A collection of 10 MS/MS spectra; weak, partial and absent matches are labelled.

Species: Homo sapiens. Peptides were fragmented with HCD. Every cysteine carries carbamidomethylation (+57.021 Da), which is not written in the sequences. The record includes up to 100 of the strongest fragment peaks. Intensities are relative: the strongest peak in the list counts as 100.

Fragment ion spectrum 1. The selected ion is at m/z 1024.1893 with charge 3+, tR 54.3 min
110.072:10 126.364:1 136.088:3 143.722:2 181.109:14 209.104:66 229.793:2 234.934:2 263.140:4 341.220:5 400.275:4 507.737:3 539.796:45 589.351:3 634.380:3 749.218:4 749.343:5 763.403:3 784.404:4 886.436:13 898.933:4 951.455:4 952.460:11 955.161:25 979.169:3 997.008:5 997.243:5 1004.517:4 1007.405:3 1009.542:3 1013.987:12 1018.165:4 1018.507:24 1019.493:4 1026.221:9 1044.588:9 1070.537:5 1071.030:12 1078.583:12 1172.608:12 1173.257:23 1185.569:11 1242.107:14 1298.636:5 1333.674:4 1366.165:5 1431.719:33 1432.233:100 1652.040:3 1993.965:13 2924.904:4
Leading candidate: HAPVALLNDIPQSTEQYDPFAEHRPPK
Confidence in the match: 90%
Identified fragments: 110.072 (H immonium) | 181.109 (a2) | 209.104 (b2) | 341.220 (y3) | 539.796 (y9²⁺) | 589.351 (b6) | 634.380 (y5) | 1013.987 (y17²⁺) | 1018.507 (p-NH3³⁺) | 1044.588 (b10) | 1070.537 (y18²⁺) | 1071.030 (y18²⁺+i) | 1078.583 (y9) | 1333.674 (y23²⁺) | 1431.719 (y25²⁺) | 1432.233 (y25²⁺+i)

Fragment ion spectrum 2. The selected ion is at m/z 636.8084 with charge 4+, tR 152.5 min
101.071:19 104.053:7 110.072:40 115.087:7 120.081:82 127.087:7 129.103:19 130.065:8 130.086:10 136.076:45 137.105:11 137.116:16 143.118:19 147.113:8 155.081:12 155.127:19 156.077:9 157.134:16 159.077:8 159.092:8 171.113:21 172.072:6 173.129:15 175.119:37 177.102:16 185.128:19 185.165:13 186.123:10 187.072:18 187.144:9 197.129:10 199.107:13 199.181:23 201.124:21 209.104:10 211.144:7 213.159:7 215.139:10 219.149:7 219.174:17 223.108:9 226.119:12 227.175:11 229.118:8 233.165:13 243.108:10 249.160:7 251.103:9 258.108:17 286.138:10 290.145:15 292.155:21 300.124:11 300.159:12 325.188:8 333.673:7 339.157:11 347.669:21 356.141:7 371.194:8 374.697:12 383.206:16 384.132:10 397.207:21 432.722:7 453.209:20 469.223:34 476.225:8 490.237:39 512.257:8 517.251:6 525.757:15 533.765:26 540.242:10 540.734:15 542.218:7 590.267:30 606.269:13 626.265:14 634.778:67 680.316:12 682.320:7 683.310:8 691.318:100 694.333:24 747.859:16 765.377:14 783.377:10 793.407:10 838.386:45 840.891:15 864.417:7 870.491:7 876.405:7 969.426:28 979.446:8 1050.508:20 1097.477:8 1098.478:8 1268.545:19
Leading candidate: LM[+15.9949]HAPQVADAILGNQMFTHYDR
Confidence in the match: 99%
Identified fragments: 101.071 (Q immonium) | 104.053 (M immonium) | 110.072 (H immonium) | 120.081 (F immonium) | 136.076 (Y immonium) | 143.118 (int. VA-CO) | 157.134 (int. AI-CO) | 159.077 (int. AD-CO) | 171.113 (int. VA) | 172.072 (int. GN) | 175.119 (y1) | 185.128 (int. AI) | 187.072 (int. AD) | 197.129 (b2-CH4SO) | 199.181 (int. IL-CO) | 209.104 (int. HA) | 226.119 (int. PQ) | 227.175 (int. IL) | 243.108 (int. NQ) | 258.108 (int. ADA) | 286.138 (int. VAD) | 290.145 (y2) | 325.188 (int. PQV) | 339.157 (b6-NH3²⁺) | 347.669 (b6²⁺) | 356.141 (int. M[+15.9949]HA) | 371.194 (int. ADAI) | 397.207 (b7²⁺) | 432.722 (b8²⁺) | 453.209 (y3) | 469.223 (b4) | 490.237 (b9²⁺) | 517.251 (b10-NH3²⁺) | 525.757 (b10²⁺) | 540.242 (y8-H2O²⁺) | 540.734 (y8-NH3²⁺) | 590.267 (y4) | 606.269 (y9²⁺) | 626.265 (y10-NH3²⁺) | 634.778 (y10²⁺) | 682.320 (y11-H2O²⁺) | 691.318 (y5) | 694.333 (b6) | 747.859 (y12²⁺) | 783.377 (y13²⁺) | 793.407 (b7) | 838.386 (y6) | 840.891 (y14²⁺) | 876.405 (y15²⁺) | 969.426 (y7) | 1050.508 (b10) | 1097.477 (y8) | 1098.478 (y8+i) | 1268.545 (y10)

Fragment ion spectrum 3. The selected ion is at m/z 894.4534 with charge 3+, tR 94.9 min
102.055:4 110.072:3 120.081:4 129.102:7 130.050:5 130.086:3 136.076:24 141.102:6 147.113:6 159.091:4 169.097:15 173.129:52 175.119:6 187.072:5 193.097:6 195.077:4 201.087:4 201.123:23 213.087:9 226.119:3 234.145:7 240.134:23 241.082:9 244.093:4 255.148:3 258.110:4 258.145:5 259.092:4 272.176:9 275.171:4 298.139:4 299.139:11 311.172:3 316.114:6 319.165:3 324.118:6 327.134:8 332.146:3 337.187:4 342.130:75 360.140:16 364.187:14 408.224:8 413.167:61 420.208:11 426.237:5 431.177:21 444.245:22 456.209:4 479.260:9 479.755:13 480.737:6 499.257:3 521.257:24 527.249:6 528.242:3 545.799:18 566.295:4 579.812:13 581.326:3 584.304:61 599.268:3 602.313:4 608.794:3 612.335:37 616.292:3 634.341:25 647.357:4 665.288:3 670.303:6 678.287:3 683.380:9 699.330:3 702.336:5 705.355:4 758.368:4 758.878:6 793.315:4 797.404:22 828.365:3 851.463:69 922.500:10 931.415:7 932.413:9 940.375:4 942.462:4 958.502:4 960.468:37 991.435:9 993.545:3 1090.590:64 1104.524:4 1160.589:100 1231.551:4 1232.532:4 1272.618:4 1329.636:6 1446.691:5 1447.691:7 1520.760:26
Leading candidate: EEYVSRMKEIQKSIYYITGESK
Confidence in the match: 90%
Identified fragments: 102.055 (a1) | 129.102 (y1-H2O) | 130.086 (y1-NH3) | 136.076 (Y immonium) | 147.113 (y1) | 234.145 (y2) | 241.082 (b2-H2O) | 259.092 (b2) | 364.187 (int. SIY) | 420.208 (y4) | 480.737 (y8²⁺) | 521.257 (y5) | 527.249 (int. SIYY) | 634.341 (y6) | 797.404 (y7) | 942.462 (y8-H2O) | 960.468 (y8) | 1160.589 (y10)

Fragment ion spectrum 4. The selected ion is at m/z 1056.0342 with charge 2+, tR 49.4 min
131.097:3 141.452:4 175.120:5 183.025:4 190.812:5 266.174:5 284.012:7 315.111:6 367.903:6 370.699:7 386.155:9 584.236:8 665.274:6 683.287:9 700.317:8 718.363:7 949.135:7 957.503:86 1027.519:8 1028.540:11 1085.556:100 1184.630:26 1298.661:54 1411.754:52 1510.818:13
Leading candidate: [+42.0106]-NCNVAVINVGAPAAGMNAAVR
Confidence in the match: 90%
Identified fragments: 175.120 (y1) | 683.287 (b6-NH3) | 700.317 (b6) | 718.363 (y7) | 957.503 (y10) | 1028.540 (y11) | 1085.556 (y12) | 1184.630 (y13) | 1298.661 (y14) | 1411.754 (y15) | 1510.818 (y16)

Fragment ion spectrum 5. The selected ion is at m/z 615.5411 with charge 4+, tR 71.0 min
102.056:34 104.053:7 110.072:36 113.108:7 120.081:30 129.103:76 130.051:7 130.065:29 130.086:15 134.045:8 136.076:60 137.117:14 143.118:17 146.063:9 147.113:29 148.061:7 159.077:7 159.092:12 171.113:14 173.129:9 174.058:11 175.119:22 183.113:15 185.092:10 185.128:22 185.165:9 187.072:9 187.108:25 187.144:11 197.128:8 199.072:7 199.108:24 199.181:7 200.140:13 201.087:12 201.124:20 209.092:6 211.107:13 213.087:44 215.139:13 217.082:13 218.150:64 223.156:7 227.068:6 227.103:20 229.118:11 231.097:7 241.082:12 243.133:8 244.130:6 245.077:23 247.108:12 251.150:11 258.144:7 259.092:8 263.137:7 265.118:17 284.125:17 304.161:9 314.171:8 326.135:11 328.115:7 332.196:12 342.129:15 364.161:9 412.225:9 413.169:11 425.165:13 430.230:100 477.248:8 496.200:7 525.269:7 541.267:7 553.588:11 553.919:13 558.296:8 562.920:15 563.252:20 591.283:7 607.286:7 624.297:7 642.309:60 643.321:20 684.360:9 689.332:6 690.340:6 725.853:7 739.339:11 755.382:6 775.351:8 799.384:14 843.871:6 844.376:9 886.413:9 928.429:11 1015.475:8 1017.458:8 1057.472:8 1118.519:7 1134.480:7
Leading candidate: [+42.0106]-PTDSKPEDWDKPEHIPDPDAK
Confidence in the match: 90%
Identified fragments: 102.056 (E immonium) | 110.072 (H immonium) | 129.103 (y1-H2O) | 130.086 (y1-NH3) | 147.113 (y1) | 159.092 (W immonium) | 200.140 (y2-H2O) | 201.124 (y2-NH3) | 218.150 (y2) | 284.125 (int. PDA) | 328.115 (int. DPD) | 342.129 (int. PED) | 364.161 (int. PEH) | 425.165 (b4-H2O) | 430.230 (y4) | 477.248 (int. PEHI) | 496.200 (int. PDPDA) | 624.297 (y6-H2O) | 642.309 (y6) | 775.351 (b13-H2O²⁺) | 843.871 (b14-H2O²⁺) | 844.376 (b14-H2O²⁺+i)

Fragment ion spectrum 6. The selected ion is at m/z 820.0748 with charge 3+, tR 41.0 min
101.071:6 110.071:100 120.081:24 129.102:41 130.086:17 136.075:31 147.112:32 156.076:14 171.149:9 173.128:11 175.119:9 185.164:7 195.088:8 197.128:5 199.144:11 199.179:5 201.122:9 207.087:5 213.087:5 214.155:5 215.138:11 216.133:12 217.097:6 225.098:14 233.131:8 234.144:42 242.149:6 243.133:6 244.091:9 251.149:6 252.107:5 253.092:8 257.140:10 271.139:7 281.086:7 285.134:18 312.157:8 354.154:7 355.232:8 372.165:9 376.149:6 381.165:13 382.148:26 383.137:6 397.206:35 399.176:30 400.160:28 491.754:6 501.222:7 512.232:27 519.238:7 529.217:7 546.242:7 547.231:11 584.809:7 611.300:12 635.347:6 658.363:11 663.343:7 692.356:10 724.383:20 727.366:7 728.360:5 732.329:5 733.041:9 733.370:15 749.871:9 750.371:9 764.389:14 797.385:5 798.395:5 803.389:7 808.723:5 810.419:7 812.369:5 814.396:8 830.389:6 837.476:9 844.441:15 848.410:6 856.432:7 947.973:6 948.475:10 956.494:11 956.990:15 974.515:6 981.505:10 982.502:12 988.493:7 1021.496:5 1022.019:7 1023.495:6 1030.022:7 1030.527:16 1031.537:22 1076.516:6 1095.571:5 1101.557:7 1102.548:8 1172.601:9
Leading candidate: FNHFSLTLN[+0.9840]TNHGHILVDYSK
Confidence in the match: 75%
Competing matches: FNHFSLTLNTN[+0.9840]HGHILVDYSK - 15%; FN[+0.9840]HFSLTLNTNHGHILVDYSK - 5%
Too few site-determining ions to place the modification firmly.
Identified fragments (first sequence): 110.071 (H immonium) | 120.081 (F immonium) | 129.102 (y1-H2O) | 130.086 (y1-NH3) | 136.075 (Y immonium) | 147.112 (y1) | 173.128 (int. SL-CO) | 195.088 (int. HG) | 197.128 (int. LT-H2O) | 201.122 (int. SL) | 215.138 (int. LT) | 216.133 (y2-H2O) | 234.144 (y2) | 251.149 (int. HI) | 252.107 (int. NH) | 257.140 (int. HF-CO) | 285.134 (int. HF) | 354.154 (int. HFS-H2O) | 372.165 (int. HFS) | 381.165 (b3-H2O) | 382.148 (b3-NH3) | 397.206 (y3) | 399.176 (b3) | 512.232 (y4) | 529.217 (b4-NH3) | 546.242 (b4) | 584.809 (y10²⁺) | 611.300 (y5) | 692.356 (y12²⁺) | 724.383 (y6) | 728.360 (b6-H2O) | 733.041 (y19³⁺) | 733.370 (y19³⁺+i) | 749.871 (y13²⁺) | 750.371 (y13²⁺+i) | 814.396 (p-NH3³⁺) | 830.389 (b7-NH3) | 837.476 (y7) | 848.410 (y15-NH3²⁺) | 947.973 (y17-H2O²⁺) | 948.475 (y17-NH3²⁺) | 956.990 (y17²⁺) | 974.515 (y8) | 1022.019 (y18-NH3²⁺) | 1030.527 (y18²⁺) | 1031.537 (y9)

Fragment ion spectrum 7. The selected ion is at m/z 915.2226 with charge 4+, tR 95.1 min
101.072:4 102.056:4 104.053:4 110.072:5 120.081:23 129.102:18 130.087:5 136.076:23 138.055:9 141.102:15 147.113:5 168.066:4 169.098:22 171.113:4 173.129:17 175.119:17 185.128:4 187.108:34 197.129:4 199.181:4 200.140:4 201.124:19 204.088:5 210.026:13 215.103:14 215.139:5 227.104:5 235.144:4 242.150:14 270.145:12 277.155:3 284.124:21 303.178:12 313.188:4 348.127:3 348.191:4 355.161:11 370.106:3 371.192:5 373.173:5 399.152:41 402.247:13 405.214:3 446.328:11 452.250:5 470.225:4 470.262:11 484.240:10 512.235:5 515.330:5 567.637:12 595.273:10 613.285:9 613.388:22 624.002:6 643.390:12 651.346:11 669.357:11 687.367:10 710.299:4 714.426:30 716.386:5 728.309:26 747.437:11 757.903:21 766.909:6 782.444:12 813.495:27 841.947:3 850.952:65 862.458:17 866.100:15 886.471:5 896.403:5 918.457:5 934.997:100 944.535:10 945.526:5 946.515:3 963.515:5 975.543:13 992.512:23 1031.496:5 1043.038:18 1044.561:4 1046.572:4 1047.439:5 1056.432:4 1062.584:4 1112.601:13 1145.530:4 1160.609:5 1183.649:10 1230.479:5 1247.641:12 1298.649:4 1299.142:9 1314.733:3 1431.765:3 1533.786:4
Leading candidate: SITSVQAIYVPADDLTDPAPATTFAHLDATTVLSR
Confidence in the match: 99%
Identified fragments: 101.072 (Q immonium) | 110.072 (H immonium) | 120.081 (F immonium) | 136.076 (Y immonium) | 141.102 (int. PA-CO) | 169.098 (int. PA) | 173.129 (a2) | 175.119 (y1) | 185.128 (int. AI) | 187.108 (int. SV) | 197.129 (int. VP) | 201.124 (b2) | 215.139 (int. IT) | 270.145 (int. PAT) | 277.155 (int. IY) | 284.124 (int. PAD) | 313.188 (int. QAI) | 348.191 (int. AIY) | 371.192 (b4-H2O) | 399.152 (int. PADD) | 470.262 (b5-H2O) | 512.235 (int. PADDL) | 567.637 (y16³⁺) | 613.285 (int. PADDLT) | 669.357 (b7-H2O) | 687.367 (b7) | 716.386 (y13²⁺) | 747.437 (y7) | 757.903 (y14-H2O²⁺) | 766.909 (y14²⁺) | 782.444 (b8-H2O) | 841.947 (y16-H2O²⁺) | 850.952 (y16²⁺) | 862.458 (y8) | 866.100 (y25³⁺) | 886.471 (y17²⁺) | 934.997 (y18²⁺) | 963.515 (b9) | 975.543 (y9) | 992.512 (y19²⁺) | 1043.038 (y20²⁺) | 1062.584 (b10) | 1112.601 (y10) | 1183.649 (y11) | 1298.649 (y25²⁺) | 1299.142 (y25²⁺+i) | 1431.765 (y13)

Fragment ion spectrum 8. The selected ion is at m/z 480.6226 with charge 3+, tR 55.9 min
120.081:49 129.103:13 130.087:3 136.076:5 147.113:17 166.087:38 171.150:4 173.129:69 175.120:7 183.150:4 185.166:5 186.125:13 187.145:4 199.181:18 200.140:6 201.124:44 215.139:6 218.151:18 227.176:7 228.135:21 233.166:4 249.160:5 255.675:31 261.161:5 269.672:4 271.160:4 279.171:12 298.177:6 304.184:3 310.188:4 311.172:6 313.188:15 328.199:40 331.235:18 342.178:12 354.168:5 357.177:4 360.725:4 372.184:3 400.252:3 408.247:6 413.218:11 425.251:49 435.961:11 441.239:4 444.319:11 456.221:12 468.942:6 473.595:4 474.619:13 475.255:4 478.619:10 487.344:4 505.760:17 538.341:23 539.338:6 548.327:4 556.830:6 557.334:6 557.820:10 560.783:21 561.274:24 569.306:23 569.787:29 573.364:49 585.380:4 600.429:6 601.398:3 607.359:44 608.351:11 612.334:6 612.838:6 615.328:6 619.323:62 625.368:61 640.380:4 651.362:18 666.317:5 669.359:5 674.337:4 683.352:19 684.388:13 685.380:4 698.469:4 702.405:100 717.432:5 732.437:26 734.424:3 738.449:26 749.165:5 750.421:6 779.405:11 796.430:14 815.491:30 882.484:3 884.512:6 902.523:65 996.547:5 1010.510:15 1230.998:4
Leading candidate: KAQPLSLEELLAK
Confidence in the match: 99%
Identified fragments: 129.103 (y1-H2O) | 130.087 (y1-NH3) | 147.113 (y1) | 199.181 (int. LL-CO) | 200.140 (b2) | 201.124 (y2-NH3) | 218.151 (y2) | 227.176 (int. LL) | 261.161 (b5-NH3²⁺) | 269.672 (b5²⁺) | 298.177 (int. PLS) | 304.184 (b6-H2O²⁺) | 310.188 (b3-H2O) | 311.172 (b3-NH3) | 313.188 (b6²⁺) | 328.199 (b3) | 331.235 (y3) | 360.725 (b7-H2O²⁺) | 408.247 (y7²⁺) | 425.251 (b4) | 444.319 (y4) | 474.619 (p-H2O³⁺) | 538.341 (b5) | 556.830 (y10²⁺) | 557.334 (y10²⁺+i) | 573.364 (y5) | 607.359 (b6-H2O) | 625.368 (b6) | 684.388 (y6-H2O) | 685.380 (y6-NH3) | 702.405 (y6) | 738.449 (b7) | 815.491 (y7) | 884.512 (y8-H2O) | 902.523 (y8) | 996.547 (b9)

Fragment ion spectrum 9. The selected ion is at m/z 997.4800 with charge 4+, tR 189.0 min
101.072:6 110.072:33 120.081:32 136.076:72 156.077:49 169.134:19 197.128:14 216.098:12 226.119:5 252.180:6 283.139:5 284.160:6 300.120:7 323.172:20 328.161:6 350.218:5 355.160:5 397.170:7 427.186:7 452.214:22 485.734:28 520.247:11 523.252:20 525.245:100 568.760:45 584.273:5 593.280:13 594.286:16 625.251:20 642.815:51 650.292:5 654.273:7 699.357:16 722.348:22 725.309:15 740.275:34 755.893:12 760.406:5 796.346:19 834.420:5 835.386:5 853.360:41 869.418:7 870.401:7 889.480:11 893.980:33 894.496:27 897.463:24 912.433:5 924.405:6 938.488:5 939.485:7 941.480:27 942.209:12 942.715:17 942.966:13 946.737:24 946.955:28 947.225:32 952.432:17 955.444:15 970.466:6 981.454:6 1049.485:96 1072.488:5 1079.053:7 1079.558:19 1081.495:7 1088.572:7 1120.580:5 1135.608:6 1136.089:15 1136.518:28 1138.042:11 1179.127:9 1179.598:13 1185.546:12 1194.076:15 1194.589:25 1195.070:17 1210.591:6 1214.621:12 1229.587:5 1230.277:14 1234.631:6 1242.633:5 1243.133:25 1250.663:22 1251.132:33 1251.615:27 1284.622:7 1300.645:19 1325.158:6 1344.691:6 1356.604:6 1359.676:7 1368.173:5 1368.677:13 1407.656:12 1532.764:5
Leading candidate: SDPPQEAAQFTSQVIILN[+0.9840]HPGQISAGYSPVIDCHTAH
Confidence in the match: 95%
Identified fragments: 101.072 (Q immonium) | 110.072 (H immonium) | 120.081 (F immonium) | 136.076 (Y immonium) | 156.077 (y1) | 169.134 (int. PV-CO) | 197.128 (int. PV) | 216.098 (int. SQ) | 226.119 (int. PQ) | 283.139 (int. PGQ) | 284.160 (int. SPV) | 300.120 (b3) | 323.172 (int. PPQ) | 328.161 (y3) | 355.160 (int. PQE) | 397.170 (b4) | 427.186 (y7²⁺) | 452.214 (int. PPQE) | 523.252 (int. PPQEA) | 525.245 (y9²⁺) | 568.760 (y10²⁺) | 594.286 (int. PPQEAA) | 625.251 (y5) | 650.292 (y11²⁺) | 654.273 (b6) | 725.309 (b7) | 740.275 (y6) | 796.346 (b8) | 834.420 (y23³⁺) | 853.360 (y7) | 869.418 (y16-H2O²⁺) | 924.405 (b9) | 952.432 (y8) | 955.444 (y18²⁺) | 1049.485 (y9) | 1072.488 (y20-H2O²⁺) | 1081.495 (y20²⁺) | 1136.518 (y10) | 1138.042 (y21²⁺) | 1194.589 (y22²⁺) | 1251.132 (y23²⁺) | 1300.645 (y24²⁺) | 1356.604 (y12)

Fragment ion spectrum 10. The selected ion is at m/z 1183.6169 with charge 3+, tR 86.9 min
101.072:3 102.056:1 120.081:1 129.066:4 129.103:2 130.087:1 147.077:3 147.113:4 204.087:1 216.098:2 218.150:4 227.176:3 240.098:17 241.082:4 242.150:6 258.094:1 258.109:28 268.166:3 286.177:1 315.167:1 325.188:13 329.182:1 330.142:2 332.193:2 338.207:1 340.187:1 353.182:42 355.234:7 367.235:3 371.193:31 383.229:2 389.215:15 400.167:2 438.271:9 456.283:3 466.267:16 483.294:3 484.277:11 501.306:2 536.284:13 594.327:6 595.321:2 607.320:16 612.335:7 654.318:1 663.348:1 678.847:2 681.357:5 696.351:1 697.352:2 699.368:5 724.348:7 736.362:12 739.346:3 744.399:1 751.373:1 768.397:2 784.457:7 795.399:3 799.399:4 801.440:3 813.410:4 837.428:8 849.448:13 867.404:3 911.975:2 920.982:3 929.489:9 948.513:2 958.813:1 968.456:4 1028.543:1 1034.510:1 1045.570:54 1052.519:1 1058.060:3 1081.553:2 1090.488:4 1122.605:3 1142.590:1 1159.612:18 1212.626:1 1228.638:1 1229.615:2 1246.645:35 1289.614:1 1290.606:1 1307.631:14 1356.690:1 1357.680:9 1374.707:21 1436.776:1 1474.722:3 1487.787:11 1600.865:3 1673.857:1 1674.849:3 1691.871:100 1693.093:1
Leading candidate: YVAAVCGKGEQVNSVKEQLLQSNPVLEAFGNAK as its M+1 isotope
Confidence in the match: 90%
Identified fragments: 101.072 (Q immonium) | 102.056 (E immonium) | 120.081 (F immonium) | 129.103 (y1-H2O) | 130.087 (y1-NH3) | 147.113 (y1) | 218.150 (y2) | 242.150 (int. VAA) | 315.167 (y3-NH3) | 329.182 (int. LQS) | 330.142 (int. QSN) | 332.193 (y3) | 353.182 (int. EQL-H2O) | 355.234 (int. QLL) | 371.193 (int. EQL) | 389.215 (y4) | 483.294 (int. QLLQ) | 484.277 (int. EQLL) | 536.284 (y5) | 607.320 (y6) | 678.847 (y13-H2O²⁺) | 736.362 (y7) | 744.399 (y14²⁺) | 837.428 (b16-NH3²⁺) | 849.448 (y8) | 920.982 (y17-NH3²⁺) | 929.489 (y17²⁺) | 948.513 (y9) | 1028.543 (y10-NH3) | 1045.570 (y10) | 1142.590 (y11-NH3) | 1159.612 (y11) | 1228.638 (y12-H2O) | 1229.615 (y12-NH3) | 1246.645 (y12) | 1356.690 (y13-H2O) | 1357.680 (y13-NH3) | 1374.707 (y13) | 1487.787 (y14) | 1600.865 (y15)